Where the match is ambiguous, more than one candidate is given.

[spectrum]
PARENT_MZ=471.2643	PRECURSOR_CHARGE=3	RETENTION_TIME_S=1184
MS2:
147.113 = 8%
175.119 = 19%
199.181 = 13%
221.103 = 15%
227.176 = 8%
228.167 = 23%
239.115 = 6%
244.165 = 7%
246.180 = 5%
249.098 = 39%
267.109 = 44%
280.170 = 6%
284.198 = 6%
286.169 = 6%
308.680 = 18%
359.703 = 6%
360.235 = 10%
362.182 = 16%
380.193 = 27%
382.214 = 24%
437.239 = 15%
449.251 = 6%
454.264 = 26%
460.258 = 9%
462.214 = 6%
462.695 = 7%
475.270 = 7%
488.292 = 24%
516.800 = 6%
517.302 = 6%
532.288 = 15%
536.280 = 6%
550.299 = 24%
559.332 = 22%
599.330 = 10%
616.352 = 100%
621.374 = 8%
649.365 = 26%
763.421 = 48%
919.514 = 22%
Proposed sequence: EHIIGVFGAQK[Carbamidomethyl]R (prob. 90%)
Calculated mass: 1410.7732 Da | Precursor mass error: -1.5 ppm | Matched intensity: 81% | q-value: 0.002 | Source protein: Jacalin-type lectin domain-containing protein (A0A3Q2GVZ5) | Location: 82-93 | Taxon: Equus caballus | Residues the ladder does not order: E1-H2
Ions assigned: 175.119 is y_1 | 360.235 is y_2 | 488.292 is y_3 | 559.332 is y_4 | 280.170 is y_4(2+) | 616.352 is y_5 | 308.680 is y_5(2+) | 763.421 is y_6 | 382.214 is y_6(2+) | 919.514 is y_8 | 460.258 is y_8(2+) | 516.800 is y_9(2+) | 267.109 is b_2 | 380.193 is b_3 | 550.299 is b_5 | 649.365 is b_6 | 599.330 is y_5-17 | 249.098 is b_2-18 | 362.182 is b_3-18 | 475.270 is b_4-18 | 532.288 is b_5-18 | 239.115 is a_2 | 621.374 is a_6 | 199.181 is II-28 internal | 227.176 is II internal | 284.198 is IIG internal | 517.302 is y_9(2+) iso1

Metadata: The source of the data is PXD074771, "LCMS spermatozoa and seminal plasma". The sample under study is from Equus caballus. Sample details: material: seminal plasma. Protease for the digest: trypsin. Instrument = Q Exactive HF; fragmentation = HCD.